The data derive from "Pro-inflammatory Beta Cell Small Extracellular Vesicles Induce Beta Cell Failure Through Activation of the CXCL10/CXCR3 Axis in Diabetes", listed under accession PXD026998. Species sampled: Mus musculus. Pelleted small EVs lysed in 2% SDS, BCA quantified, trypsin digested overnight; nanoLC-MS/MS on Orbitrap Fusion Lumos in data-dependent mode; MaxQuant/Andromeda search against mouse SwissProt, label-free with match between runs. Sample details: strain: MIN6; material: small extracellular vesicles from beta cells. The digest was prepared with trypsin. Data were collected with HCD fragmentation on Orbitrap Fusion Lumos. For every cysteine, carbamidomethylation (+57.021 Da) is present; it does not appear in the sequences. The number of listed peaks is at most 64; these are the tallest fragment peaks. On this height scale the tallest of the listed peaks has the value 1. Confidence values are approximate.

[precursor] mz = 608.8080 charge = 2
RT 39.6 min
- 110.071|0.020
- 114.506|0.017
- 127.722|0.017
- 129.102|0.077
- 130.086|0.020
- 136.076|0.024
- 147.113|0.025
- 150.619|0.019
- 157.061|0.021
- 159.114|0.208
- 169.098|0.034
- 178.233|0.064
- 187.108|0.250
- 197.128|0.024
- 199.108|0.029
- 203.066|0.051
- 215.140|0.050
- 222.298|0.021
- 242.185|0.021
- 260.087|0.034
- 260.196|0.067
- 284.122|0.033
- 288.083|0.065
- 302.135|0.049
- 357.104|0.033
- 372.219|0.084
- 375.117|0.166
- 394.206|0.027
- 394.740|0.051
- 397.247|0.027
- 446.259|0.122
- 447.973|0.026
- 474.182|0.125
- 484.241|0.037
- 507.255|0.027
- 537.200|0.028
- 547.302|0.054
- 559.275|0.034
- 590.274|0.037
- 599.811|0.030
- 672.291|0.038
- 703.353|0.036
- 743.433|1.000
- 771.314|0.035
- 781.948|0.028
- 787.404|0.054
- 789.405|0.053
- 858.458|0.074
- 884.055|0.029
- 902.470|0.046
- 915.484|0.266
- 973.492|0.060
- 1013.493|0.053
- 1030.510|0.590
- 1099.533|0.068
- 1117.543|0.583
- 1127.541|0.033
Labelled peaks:
147.11	y1
260.20	y2
446.26	y4
743.43	y7
372.22	y7++
858.46	y8
915.48	y9
1030.51	y10
1117.54	y11
559.28	y11++
187.11	b2
302.14	b3
474.18	b5
672.29	b7
129.10	y1-H2O
130.09	y1-NH3
242.19	y2-H2O
1013.49	y10-NH3
1099.53	y11-H2O
169.10	b2-H2O
284.12	b3-H2O
159.11	a2
599.81	precursor-H2O++
199.11	internal PT
203.07	internal SD
260.09	internal SDG
288.08	internal DGD
375.12	internal SDGD
484.24	internal PTVGE
Candidates, best first:
* VSDGDPTVGELK | firm, 99%
Mods: none | Elemental formula: C51H85N13O21 | Theoretical neutral mass: 1215.5983 Da | Error: +2.6 ppm | Bonds covered: 9 of 11 | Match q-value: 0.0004 | Protein match: Inter-alpha-trypsin inhibitor heavy chain H2 (Itih2, Q61703) | Organism: Mus musculus | Peptide ends: one end was not made by the enzyme